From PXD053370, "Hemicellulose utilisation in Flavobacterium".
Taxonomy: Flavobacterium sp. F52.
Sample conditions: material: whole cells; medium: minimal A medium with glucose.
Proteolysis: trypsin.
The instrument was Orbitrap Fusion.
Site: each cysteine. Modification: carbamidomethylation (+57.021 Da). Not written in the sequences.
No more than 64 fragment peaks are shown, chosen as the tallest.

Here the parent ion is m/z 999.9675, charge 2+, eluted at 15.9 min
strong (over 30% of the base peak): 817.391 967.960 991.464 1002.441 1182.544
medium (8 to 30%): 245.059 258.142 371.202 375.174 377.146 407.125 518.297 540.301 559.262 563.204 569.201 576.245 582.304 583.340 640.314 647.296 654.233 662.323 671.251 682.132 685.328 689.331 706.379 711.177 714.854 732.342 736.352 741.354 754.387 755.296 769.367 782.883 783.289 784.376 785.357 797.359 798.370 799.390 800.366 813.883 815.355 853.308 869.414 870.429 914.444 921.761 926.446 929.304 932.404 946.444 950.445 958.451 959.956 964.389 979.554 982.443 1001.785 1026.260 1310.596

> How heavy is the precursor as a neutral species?
The neutral mass is 1997.920 Da, from (m/z − 1.00728) × 2.

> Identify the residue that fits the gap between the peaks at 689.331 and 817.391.
The observed gap, 128.060, agrees with the residue mass of glutamine (Q), 128.059.

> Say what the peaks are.
y(5) = 640.31, y(6) = 741.35, y(11) = 1182.54, y(12) = 1310.60, y(14)++ = 769.37, y(16)++ = 869.41, y(17)++ = 926.45, b(3) = 375.17, b(5) = 576.25, b(6) = 689.33, b(7) = 817.39, b(8) = 914.44, y(3)-H2O = 371.20, y(12)-NH3++ = 647.30, b(2)-NH3 = 245.06, b(7)-H2O = 799.39, b(7)-NH3 = 800.37, b(15)-NH3++ = 797.36, prec-CH4SO++ = 967.96, prec-NH3++ = 991.46

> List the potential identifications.
M[Oxidation]NLSNLQPAEGSTHNQNK, high

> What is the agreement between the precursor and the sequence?
The theoretical value, m/z 999.9685, yields a relative error of -1.0 ppm.